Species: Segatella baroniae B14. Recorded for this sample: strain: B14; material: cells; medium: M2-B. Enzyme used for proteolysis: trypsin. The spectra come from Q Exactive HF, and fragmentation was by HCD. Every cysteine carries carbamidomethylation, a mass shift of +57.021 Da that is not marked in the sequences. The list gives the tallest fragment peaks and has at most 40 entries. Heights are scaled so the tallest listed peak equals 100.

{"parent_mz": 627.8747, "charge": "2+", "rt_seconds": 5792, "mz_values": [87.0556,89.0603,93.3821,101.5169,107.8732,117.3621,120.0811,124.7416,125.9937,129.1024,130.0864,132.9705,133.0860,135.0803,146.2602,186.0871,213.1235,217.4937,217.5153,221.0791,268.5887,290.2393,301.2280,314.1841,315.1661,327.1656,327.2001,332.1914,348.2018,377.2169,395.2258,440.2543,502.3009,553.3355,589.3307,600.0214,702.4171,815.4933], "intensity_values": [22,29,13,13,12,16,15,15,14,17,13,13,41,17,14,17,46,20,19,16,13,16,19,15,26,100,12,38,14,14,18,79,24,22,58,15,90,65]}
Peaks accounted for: y3 +QGK (332.1914), y5 +AV (502.3009), y6 +S (589.3307), y7 +L (702.4171), y8 +L (815.4933), b2 +[Formyl]-LA (213.1235), b3 +N (327.1656), b4 +L (440.2543), b5 +L (553.3355), y1-H2O (129.1024), y1-NH3 (130.0864), y3-H2O (314.1841), y3-NH3 (315.1661), AN internal (186.0871), N immonium (87.0556)
First choice: [Formyl]-LANLLLSAVQGK - 0.90
Modifications: formylation on the N-terminus
Formula: C56H99N15O17
Calculated mass: 1253.7343 Da
Mass error: +0.4 ppm
Intensity explained: 62%
Backbone bonds with an ion: 7 of 11
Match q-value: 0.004
Species: Segatella baroniae
Neutral mass: 1253.735 Da